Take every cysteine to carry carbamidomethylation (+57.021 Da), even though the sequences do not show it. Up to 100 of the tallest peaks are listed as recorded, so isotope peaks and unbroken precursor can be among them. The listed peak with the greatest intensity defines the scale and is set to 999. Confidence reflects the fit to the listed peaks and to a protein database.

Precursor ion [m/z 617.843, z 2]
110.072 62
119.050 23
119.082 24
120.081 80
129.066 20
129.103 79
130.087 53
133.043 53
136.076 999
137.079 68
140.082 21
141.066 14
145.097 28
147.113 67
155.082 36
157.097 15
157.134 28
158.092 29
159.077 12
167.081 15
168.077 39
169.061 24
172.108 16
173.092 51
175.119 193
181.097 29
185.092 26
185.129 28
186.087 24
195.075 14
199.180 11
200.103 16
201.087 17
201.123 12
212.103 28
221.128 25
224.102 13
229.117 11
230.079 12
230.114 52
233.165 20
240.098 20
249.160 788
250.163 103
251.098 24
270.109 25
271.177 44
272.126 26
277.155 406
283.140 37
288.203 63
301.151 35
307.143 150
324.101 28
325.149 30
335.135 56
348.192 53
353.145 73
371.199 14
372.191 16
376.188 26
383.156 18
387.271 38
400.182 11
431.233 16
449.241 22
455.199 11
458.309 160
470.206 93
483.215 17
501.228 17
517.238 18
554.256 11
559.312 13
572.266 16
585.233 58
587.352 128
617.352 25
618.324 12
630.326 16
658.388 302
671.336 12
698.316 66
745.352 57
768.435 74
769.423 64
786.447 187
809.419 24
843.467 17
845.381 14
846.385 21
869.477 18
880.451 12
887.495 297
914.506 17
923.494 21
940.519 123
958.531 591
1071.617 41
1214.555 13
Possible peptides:
1. YLATQAEAVIR (99%)
Modified residues: none
Bonds covered: 10 of 10
From protein: Conserved oligomeric Golgi complex subunit 4 (SFRICE_011858, A0A2H1VH18)
Protein positions: 210-220
Protein's organism: Spodoptera frugiperda
Residues whose order the peaks leave open: none
Identified fragments:
136.08 imm Y
137.08 imm Y isotope
145.10 internal AT-CO
155.08 internal AT-H2O
157.13 internal LA-CO
158.09 y1-NH3
172.11 internal QA-CO
173.09 internal AT
175.12 y1
185.13 internal LA
200.10 internal QA
201.09 internal AE
212.10 internal TQ-H2O
230.11 internal TQ
249.16 a2
250.16 a2 isotope
271.18 y2-NH3
272.13 internal AEA
277.16 b2
283.14 internal ATQ-H2O
288.20 y2
301.15 internal ATQ
348.19 b3
387.27 y3
400.18 internal QAEA
431.23 b4-H2O
449.24 b4
458.31 y4
587.35 y5
630.33 b6-H2O
658.39 y6
768.44 y7-H2O
769.42 y7-NH3
786.45 y7
869.48 y8-H2O
887.50 y8
940.52 y9-H2O
958.53 y9
1071.62 y10

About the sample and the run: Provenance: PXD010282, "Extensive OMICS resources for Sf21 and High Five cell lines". Species listed for the study: Spodoptera frugiperda and Trichoplusia ni. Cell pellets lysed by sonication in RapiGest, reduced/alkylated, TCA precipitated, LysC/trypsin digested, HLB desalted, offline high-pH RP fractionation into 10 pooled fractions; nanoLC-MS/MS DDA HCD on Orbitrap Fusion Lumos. Proteins were cut into peptides with trypsin. Note that fragments of known charge are reported as if singly charged.